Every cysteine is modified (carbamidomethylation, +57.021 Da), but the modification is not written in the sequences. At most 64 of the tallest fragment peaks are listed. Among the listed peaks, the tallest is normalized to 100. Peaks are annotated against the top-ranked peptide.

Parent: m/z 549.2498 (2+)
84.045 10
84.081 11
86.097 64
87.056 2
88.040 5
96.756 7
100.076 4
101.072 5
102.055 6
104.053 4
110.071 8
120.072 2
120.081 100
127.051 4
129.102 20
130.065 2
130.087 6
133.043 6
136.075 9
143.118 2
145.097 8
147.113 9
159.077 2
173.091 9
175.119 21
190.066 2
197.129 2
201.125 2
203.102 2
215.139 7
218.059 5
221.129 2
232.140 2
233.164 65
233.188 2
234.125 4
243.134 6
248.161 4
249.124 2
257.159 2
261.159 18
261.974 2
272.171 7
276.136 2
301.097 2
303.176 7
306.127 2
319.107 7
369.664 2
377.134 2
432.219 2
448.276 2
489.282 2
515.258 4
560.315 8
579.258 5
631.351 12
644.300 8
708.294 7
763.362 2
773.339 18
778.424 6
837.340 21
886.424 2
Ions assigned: {"y1 +R": 175.119, "y2 +Q": 303.176, "y3 +E": 432.219, "y4 +M(+15.99)": 579.258, "y5 +E": 708.294, "y6 +E": 837.340, "b2 +FL": 261.159, "y4-64": 515.258, "y5-64": 644.300, "y6-64": 773.339, "y7-64": 886.424, "a2": 233.164, "int(LE-28)": 215.139, "int(LE)": 243.134, "imm. E-18": 84.045, "imm. L/I": 86.097, "imm. Q": 101.072, "imm. E": 102.055, "imm. M": 104.053, "imm. F": 120.081}
Leading candidate: FLEEM(+15.99)EQR
Est. probability: 99%
Chemical formula: C46H72N12O17S | Mass error: -0.8 ppm | Explained intensity: 65% | Cleavages seen: 6 of 7 | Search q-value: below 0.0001 | Residues whose order the peaks leave open: F1-L2
Further peaks fit a co-eluting peptide: CGTFAASNLR (2+), giving b2 218.059, b3 319.107, y5 560.315, y6 631.351, y7 778.424

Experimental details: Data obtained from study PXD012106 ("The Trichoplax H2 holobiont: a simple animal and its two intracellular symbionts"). Derived from Trichoplax sp. H2. Sample conditions: material: whole animals. The peptides come from proteins digested with trypsin. Instrument = Q Exactive; fragmentation = HCD.